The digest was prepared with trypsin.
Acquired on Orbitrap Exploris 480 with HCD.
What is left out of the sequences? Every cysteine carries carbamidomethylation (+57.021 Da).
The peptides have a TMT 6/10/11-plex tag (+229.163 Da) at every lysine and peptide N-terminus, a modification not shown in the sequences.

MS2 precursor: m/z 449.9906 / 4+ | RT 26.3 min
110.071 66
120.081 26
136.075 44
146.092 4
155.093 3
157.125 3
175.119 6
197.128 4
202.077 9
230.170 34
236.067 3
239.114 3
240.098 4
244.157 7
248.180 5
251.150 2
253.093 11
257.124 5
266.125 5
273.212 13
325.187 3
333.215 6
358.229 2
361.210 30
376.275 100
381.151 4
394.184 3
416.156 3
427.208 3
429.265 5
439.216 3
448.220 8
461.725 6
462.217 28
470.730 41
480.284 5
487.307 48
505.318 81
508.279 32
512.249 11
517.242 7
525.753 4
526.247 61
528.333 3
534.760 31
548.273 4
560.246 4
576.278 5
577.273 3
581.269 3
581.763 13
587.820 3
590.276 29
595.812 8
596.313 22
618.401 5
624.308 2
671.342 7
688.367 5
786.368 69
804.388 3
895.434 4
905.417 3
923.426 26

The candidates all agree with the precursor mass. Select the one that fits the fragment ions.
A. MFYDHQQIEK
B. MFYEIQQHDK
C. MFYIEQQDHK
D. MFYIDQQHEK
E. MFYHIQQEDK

A, peptide MFYDHQQIEK.

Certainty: 0.99
Fragment ions:
376.28 → y1
505.32 → y2
786.37 → b4
110.07 → immonium H
526.25 → b6^2
487.31 → y2-18
136.08 → immonium Y
230.17 → cleaved tag
508.28 → b2
361.21 → b1
590.28 → b7^2
462.22 → b5^2
120.08 → immonium F
923.43 → b5
581.76 → b7-17^2
253.09 → int DH
671.34 → b3
244.16 → y2-18^2
517.24 → b6-18^2
333.22 → a1
266.13 → int HQ
480.28 → a2
618.40 → y3
257.12 → int QQ
381.15 → int DHQ
895.43 → a5
581.27 → b7-18^2
905.42 → b5-18
394.18 → int HQQ
416.16 → int YDH